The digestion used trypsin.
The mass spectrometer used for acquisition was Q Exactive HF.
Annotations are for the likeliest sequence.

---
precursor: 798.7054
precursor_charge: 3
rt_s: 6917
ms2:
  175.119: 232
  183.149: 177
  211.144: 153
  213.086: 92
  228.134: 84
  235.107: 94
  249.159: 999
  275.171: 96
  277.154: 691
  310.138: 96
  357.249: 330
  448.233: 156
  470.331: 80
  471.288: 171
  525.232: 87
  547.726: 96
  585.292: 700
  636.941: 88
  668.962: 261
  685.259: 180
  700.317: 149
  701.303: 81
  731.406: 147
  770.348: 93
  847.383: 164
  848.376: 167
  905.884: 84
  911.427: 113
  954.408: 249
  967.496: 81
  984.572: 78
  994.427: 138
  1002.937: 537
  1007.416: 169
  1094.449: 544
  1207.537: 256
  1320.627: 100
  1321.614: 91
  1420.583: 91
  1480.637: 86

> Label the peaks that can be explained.
175.119 y1 | 448.233 y3 | 585.292 y4 | 700.317 y5 | 847.383 y6 | 1007.416 y7 | 1094.449 y8 | 547.726 y8²⁺ | 1207.537 y9 | 1320.627 y10 | 1480.637 y11 | 848.376 y13²⁺ | 905.884 y14²⁺ | 954.408 y15²⁺ | 1002.937 y16²⁺ | 668.962 y16³⁺ | 277.154 b2 | 994.427 y16-NH3²⁺ | 249.159 a2 | 183.149 int(LP-CO) | 211.144 int(LP) | 213.086 int(PD) | 310.138 int(PPD) | 525.232 int(PPDTN) | 685.259 int(PPDTNC[Carbamidomethyl])

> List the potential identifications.
LYLPPDTNC[Carbamidomethyl]LLSC[Carbamidomethyl]FDHC[Carbamidomethyl]IR
How sure: 99%